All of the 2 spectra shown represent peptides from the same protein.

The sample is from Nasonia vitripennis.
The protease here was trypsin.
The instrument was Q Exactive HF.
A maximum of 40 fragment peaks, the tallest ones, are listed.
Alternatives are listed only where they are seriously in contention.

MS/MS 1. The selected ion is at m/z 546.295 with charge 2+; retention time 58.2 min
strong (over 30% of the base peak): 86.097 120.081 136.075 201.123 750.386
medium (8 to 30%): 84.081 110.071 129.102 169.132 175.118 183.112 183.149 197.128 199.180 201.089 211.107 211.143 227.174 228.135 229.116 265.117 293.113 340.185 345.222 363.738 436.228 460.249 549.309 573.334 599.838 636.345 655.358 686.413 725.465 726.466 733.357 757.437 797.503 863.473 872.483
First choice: EVINSIFNR
Conf.: 0.99
Annotated peaks:
86.097 → imm L/I
120.081 → imm F
175.118 → y1
201.123 → a2
211.107 → b2-H2O
228.135 → internal IN
229.116 → b2
436.228 → y3
549.309 → y4
636.345 → y5
733.357 → y6-NH3
750.386 → y6
863.473 → y7
Probably mixed in: VPIEPTKDALLDVAR, 3+, precursor 546.31. Ions: b2 197.128, y3 345.222, y4 460.249, y5 573.334, y6 686.413, y8 872.483

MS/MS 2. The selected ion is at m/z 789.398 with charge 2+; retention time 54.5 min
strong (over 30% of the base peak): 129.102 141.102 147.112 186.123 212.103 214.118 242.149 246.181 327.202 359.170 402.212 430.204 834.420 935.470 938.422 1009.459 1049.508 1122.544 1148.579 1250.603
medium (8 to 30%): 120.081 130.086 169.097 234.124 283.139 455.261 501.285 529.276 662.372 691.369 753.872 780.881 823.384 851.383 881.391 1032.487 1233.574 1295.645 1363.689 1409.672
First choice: APNFVNTGDSTLDVK
Conf.: 0.99
Annotated peaks:
120.081 → imm F
129.102 → y1-H2O
130.086 → y1-NH3
141.102 → a2
147.112 → y1
169.097 → b2
186.123 → internal VN-CO
212.103 → internal PN
214.118 → internal VN
246.181 → y2
283.139 → b3
359.170 → internal PNF
402.212 → a4
430.204 → b4
501.285 → a5
529.276 → b5
662.372 → y6
753.872 → y14 2+
780.881 → p-NH3 2+
834.420 → y8
935.470 → y9
1032.487 → y10-NH3
1049.508 → y10
1148.579 → y11
1295.645 → y12

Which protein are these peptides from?
Phosphoglucomutase-2 (100117450, A0A7M7LLI5).

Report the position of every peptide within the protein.
APNFVNTGDSTLDVK (2-16), EVINSIFNR (478-486).

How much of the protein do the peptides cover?
Of 605 residues, they cover 24 (4%).